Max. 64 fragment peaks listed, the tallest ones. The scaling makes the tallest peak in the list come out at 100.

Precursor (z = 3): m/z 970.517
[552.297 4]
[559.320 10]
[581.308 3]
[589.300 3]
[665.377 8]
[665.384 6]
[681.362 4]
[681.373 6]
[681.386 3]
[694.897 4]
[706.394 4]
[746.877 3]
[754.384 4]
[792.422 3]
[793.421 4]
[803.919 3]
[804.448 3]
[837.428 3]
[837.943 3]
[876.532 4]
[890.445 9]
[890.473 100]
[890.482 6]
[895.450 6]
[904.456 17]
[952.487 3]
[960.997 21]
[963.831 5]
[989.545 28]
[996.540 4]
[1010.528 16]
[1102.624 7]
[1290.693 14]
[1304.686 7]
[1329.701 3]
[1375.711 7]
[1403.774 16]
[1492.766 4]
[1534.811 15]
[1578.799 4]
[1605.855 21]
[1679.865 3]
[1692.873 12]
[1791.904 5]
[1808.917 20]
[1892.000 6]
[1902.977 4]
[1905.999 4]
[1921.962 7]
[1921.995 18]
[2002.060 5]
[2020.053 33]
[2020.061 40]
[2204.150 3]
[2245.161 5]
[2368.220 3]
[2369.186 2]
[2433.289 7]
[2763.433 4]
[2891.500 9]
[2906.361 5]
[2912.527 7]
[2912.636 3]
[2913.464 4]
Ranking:
#1 VM[+15.9949]HIALPIGNDLLMASDIVPSFGQNLK, probability 80%
#2 VMHIALPIGNDLLM[+15.9949]ASDIVPSFGQNLK, probability 10%
Protein match: VOC family protein (D1632_12815, A0A3M7L8F0)
Matched peaks (top candidate):
y5	559.320
y6	706.394
y7	793.421
y8	890.473
y9	989.545
y10	1102.624
y12	1304.686
y13	1375.711
b6	681.373
b11++	589.300
b12	1290.693
b13	1403.774
b14	1534.811
b15	1605.855
b16	1692.873
b17++	904.456
b18++	960.997
b19	2020.061
b19++	1010.528
b21	2204.150
b26	2763.433
b16-H2O++	837.943
b17-H2O++	895.450
b18-H2O	1902.977
b18-NH3++	952.487
b19-H2O	2002.060

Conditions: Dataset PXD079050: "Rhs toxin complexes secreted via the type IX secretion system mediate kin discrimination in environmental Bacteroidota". organism=Chryseobacterium nematophagum. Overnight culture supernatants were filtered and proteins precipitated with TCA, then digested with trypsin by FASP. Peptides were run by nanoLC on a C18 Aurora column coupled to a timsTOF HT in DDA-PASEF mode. The sample: material: culture supernatant (secreted proteins); time: overnight culture; extract: TCA precipitation. The proteins had been digested by trypsin. The data come from timsTOF HT.